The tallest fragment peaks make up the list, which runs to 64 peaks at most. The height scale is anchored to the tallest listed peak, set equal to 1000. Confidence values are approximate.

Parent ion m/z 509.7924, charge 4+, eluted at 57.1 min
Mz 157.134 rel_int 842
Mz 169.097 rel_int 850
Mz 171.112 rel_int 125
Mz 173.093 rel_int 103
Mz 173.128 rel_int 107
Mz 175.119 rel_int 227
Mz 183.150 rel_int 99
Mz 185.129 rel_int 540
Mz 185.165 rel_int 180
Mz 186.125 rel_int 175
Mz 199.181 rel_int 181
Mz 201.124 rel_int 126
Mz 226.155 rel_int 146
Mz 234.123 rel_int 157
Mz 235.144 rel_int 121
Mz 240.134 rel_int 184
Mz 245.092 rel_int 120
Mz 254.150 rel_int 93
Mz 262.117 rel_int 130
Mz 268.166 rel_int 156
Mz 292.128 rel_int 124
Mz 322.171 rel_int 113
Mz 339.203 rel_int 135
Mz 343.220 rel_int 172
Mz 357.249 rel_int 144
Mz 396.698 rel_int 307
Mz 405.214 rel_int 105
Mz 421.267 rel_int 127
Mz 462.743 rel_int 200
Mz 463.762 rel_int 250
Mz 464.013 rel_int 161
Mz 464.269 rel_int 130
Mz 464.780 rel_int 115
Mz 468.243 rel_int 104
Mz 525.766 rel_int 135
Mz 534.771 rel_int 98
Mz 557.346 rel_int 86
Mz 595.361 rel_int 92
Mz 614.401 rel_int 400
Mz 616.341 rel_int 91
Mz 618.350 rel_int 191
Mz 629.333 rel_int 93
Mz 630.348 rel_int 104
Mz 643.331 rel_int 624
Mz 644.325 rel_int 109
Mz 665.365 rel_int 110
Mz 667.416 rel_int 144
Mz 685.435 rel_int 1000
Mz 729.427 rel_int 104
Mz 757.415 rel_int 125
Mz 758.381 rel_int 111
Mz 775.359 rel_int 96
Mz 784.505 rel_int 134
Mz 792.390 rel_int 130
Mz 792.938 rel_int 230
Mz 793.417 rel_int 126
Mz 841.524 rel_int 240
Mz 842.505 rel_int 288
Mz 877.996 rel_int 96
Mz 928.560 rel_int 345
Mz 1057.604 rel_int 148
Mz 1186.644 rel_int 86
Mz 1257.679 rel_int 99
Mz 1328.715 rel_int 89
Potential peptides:
* IAPAVAK[Carbamidomethyl]AAEESGVATRPIK | probable
Modifications: carbamidomethylation on K7
Precursor error: -1.0 ppm
Matched intensity: 57%
Bonds covered: 14 of 19
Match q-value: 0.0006
Protein: NADP-dependent fused malic enzyme oxidoreductase phosphotransacetylase (maeB, Q1LQ12)
Location: 407-426
Organism: Cupriavidus metallidurans
Measured neutral mass: 2035.140 Da
Stretches of unproven order: I1-A2, A4-V5, T16-R17, P18-K20
Ion assignments:
ion	m/z
a2	157.134
int AP	169.097
int AV	171.112
int AT	173.093
b2	185.129
int APA	240.134
int PAV	268.166
int APAV	339.203
y6(2+)	343.220
y3	357.249
y8(2+)	421.267
y18(4+)	463.762
y18(4+) iso1	464.013
y9(2+)	464.780
y5	614.401
y12(2+)	629.333
y6-H2O	667.416
y6	685.435
y14(2+)	757.415
y7	784.505
y15(2+)	792.938
y8	841.524
y17(2+)	877.996
y9	928.560
y10	1057.604
y11	1186.644
y12	1257.679
y13	1328.715

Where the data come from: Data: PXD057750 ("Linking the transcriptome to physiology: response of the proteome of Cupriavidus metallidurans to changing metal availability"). Sample species: Cupriavidus metallidurans CH34. Recorded for this sample: medium: Tris-buffered mineral salt medium with sodium gluconate. Proteolytic enzyme: trypsin. Tandem mass spectra were obtained on Orbitrap Exploris 480 by means of HCD fragmentation.